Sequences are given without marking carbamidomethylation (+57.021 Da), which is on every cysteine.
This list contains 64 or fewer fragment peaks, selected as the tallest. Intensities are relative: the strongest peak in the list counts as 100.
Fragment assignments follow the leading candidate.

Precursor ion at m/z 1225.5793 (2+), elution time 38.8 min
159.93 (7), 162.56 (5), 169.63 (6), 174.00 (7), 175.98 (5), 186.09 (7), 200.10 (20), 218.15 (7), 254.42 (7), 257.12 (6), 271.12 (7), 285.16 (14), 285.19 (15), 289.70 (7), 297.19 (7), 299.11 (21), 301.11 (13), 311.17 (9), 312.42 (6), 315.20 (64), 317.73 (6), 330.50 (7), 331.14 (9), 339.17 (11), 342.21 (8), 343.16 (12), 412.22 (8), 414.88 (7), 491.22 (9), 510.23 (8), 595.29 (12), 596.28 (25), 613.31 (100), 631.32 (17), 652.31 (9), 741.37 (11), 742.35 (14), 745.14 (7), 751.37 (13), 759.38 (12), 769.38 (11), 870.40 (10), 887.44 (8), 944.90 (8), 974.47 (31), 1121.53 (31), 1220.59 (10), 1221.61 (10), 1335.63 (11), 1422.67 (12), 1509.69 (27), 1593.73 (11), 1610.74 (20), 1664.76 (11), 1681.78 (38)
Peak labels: 186.09: QG internal; 200.10: b(3); 218.15: y(2); 257.12: QQ internal; 285.16: QGV internal; 297.19: y(3)-H2O; 301.11: GDQ internal; 315.20: y(3); 331.14: QW[+15.9949] internal; 343.16: GLGD internal; 412.22: y(4)-NH3; 491.22: FSQQ internal; 595.29: b(7)-H2O; 631.32: y(5); 652.31: b(8)-H2O; 742.35: y(6)-NH3; 751.37: b(9)-H2O; 759.38: y(6); 769.38: b(9); 870.40: y(7)-NH3; 887.44: y(7); 974.47: y(8); 1121.53: y(9); 1220.59: y(10); 1335.63: y(11); 1422.67: y(12); 1509.69: y(13); 1593.73: y(14)-NH3; 1610.74: y(14); 1664.76: y(15)-NH3; 1681.78: y(15)
Assignment: AAGLGDQGVATSSDVFSQQW[+15.9949]NPAK (confidence 0.75) / none of these (confidence 0.25)

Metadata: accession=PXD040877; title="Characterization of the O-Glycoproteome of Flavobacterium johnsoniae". This one is from Flavobacterium johnsoniae UW101. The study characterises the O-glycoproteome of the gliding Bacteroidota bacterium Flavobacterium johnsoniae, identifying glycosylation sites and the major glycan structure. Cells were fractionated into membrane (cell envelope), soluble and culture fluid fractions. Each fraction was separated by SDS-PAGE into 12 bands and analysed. For digestion, trypsin was used. The spectra were recorded on Orbitrap Fusion Lumos.